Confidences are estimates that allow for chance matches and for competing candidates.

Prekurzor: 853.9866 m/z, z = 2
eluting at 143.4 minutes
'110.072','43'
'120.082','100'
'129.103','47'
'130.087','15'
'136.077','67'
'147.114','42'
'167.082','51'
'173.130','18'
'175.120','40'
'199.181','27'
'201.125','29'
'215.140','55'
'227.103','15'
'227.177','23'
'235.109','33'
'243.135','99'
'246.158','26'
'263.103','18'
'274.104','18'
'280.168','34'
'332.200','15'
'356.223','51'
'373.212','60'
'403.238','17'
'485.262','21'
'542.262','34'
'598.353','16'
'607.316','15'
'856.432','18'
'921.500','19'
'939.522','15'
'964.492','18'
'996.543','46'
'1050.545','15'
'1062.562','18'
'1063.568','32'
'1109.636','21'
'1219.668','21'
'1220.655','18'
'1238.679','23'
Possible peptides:
1. ELLIEIGPENLLPEK (almost certain)
Modifications: none; Elemental formula: C78H131N17O25; Precursor mass error: +4.9 ppm; Share of listed intensity explained: 41%; Bond coverage: 8 of 14; Precursor neutral mass: 1705.959 Da; Residues the ladder does not order: E1-L2, P8-L12, P13-E14
Fragment annotation:
147.11 y1
373.21 y3
939.52 y8
996.54 y9
1109.64 y10
1238.68 y11
243.14 b2
356.22 b3
598.35 b5
129.10 y1-18
130.09 y1-17
921.50 y8-18
1220.66 y11-18
215.14 a2

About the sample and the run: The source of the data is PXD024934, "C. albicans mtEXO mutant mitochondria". The sample comes from Candida albicans. Protease used: trypsin. How were the spectra acquired? On LTQ Orbitrap Elite, using HCD.